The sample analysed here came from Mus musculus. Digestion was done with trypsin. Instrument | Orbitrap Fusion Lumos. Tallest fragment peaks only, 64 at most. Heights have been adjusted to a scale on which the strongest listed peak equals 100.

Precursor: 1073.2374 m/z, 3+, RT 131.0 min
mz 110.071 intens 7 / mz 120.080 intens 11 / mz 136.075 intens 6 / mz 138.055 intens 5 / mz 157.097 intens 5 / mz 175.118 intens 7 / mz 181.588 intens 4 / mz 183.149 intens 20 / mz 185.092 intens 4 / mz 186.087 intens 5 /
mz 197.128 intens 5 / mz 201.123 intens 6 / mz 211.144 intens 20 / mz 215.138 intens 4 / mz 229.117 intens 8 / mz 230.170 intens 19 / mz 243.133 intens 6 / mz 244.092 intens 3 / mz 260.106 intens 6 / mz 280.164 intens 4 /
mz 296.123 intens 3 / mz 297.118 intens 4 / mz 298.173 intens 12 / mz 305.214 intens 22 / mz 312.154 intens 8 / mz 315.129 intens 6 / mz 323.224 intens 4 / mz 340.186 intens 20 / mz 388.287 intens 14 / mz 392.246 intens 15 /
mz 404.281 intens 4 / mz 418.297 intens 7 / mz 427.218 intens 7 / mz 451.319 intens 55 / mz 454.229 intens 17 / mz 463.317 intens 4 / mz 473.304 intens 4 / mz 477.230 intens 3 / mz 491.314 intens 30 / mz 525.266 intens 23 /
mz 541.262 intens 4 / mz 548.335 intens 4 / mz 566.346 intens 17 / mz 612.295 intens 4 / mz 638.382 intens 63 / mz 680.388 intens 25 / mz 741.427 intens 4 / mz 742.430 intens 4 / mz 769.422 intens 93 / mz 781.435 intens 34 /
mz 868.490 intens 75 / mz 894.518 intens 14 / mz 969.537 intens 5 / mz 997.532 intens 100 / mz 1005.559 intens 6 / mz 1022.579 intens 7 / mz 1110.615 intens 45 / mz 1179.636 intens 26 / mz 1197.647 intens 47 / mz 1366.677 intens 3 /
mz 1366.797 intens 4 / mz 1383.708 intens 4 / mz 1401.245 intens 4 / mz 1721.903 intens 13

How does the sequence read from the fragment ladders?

The precursor, m/z 1073.2374 with charge state 3+, has neutral mass 3216.690 Da.

The y series is read from the C-terminus and starts from water plus a proton (19.018):
y1 451.319: +432.301 = K(+304.21)
y2 566.346: +115.027 = D
y3 680.388: +114.042 = N
y4 781.435: +101.047 = T
y5 894.518: +113.083 = L/I
y6 1022.579: +128.061 = Q
y? 1383.708: +361.129 = a stretch of undetermined residues
Interval from the last y ion to the full peptide (MH+): 1833.99 = a stretch of undetermined residues

The b-ion series, read from the N-terminus, with a start of 1.007 (one proton):
b1 392.246: +391.239 = S with the terminal +304.21
b2 491.314: +99.068 = V
b3 638.382: +147.068 = F
b4 769.422: +131.040 = M
b5 868.490: +99.068 = V
b6 997.532: +129.042 = E
b7 1110.615: +113.083 = L/I
b8 1197.647: +87.032 = S
b? 1721.903: +524.256 = a stretch of undetermined residues

Given the precursor mass, the b ion at 1721.903 and the y ion at 1383.708 break bonds that are 113.09 apart: L/I

That gives [TMTpro]-SVFMVELS<524.256>L<361.129>QLTNDK[TMTpro]; these steps do not settle the rest. L stands for leucine or isoleucine, which have the same mass.

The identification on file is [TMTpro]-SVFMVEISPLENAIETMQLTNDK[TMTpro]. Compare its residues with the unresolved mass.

524.256 Da is PLENA, whose residues add up to 524.259.
361.129 Da is ETM, whose residues add up to 361.131.
Its calculated mass is 3216.691 Da, and the precursor gives 3216.690.

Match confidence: secure, 99%
Fragment annotation: 120.080 = Imm-F | 157.097 = SP-CO internal | 183.149 = PL-CO internal | 185.092 = SP internal | 186.087 = NA internal | 197.128 = LT-H2O internal | 201.123 = IS internal | 211.144 = PL internal | 215.138 = LT internal | 229.117 = VE internal | 243.133 = EI internal | 244.092 = EN internal | 260.106 = MQ internal | 297.118 = ENA-H2O internal | 305.214 = whole tag | 315.129 = ENA internal | 340.186 = PLE internal | 392.246 = b1 | 427.218 = EISP internal | 451.319 = y1 | 454.229 = PLEN internal | 463.317 = a2 | 473.304 = b2-H2O | 491.314 = b2 | 525.266 = PLENA internal | 548.335 = y2-H2O | 566.346 = y2 | 638.382 = b3 | 680.388 = y3 | 741.427 = a4 | 769.422 = b4 | 781.435 = y4 | 868.490 = b5 | 894.518 = y5 | 969.537 = a6 | 997.532 = b6 | 1005.559 = y6-NH3 | 1022.579 = y6 | 1110.615 = b7 | 1179.636 = b8-H2O | 1197.647 = b8 | 1366.677 = y9-NH3 | 1383.708 = y9 | 1721.903 = b13